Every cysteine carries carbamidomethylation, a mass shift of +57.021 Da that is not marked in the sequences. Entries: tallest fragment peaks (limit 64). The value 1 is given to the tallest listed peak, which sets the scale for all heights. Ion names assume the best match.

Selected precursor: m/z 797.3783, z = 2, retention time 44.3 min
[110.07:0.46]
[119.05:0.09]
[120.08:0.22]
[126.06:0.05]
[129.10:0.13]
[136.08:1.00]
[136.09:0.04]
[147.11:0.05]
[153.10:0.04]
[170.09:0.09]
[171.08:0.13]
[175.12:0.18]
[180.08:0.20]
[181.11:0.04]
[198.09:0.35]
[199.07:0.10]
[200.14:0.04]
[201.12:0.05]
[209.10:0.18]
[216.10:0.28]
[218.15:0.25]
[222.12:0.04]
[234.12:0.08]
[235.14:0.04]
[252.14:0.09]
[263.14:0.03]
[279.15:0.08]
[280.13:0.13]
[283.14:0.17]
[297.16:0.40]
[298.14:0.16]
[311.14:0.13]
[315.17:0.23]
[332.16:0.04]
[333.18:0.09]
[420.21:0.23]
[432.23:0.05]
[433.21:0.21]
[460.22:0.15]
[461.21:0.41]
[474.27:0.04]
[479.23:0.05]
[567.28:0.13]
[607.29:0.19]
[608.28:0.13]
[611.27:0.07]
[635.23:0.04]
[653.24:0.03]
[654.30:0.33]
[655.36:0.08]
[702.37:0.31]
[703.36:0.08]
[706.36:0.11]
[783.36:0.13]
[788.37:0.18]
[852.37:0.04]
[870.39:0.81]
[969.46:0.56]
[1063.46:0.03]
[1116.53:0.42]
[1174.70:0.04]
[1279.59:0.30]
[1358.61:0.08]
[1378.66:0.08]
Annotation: y1 +K 147.11, y2 +A 218.15, y3 +D 333.18, y4 +S 420.21, y5 +F 567.28, y7 +ES 783.36, y8 +S 870.39, y9 +V 969.46, y10 +F 1116.53, y11 +Y 1279.59, y12 +V 1378.66, b2 +QS 216.10, b3 +V 315.17, y1-H2O 129.10, y2-H2O 200.14, y2-NH3 201.12, y8-H2O 852.37, b2-H2O 198.09, b2-NH3 199.07, b3-H2O 297.16, b3-NH3 298.14, b4-H2O 460.22, b4-NH3 461.21, b5-H2O 607.29, b5-NH3 608.28, b6-H2O 706.36, precursor-H2O++ 788.37, internal VY-CO 235.14, internal VY 263.14, internal YF-CO 283.14, internal YF 311.14, F immonium 120.08, Y immonium 136.08
Interpretation: QSVYFVSESFSDAK (99%)
PTMs: none | Calculated monoisotopic mass: 1592.7359 Da | Mass error: +3.9 ppm | Intensity explained: 69% | Backbone bonds with an ion: 11 of 13 | Stretches of unproven order: Q1-S2, E8-S9

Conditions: The sample analysed here came from Homo sapiens. Spectra were acquired by HCD fragmentation.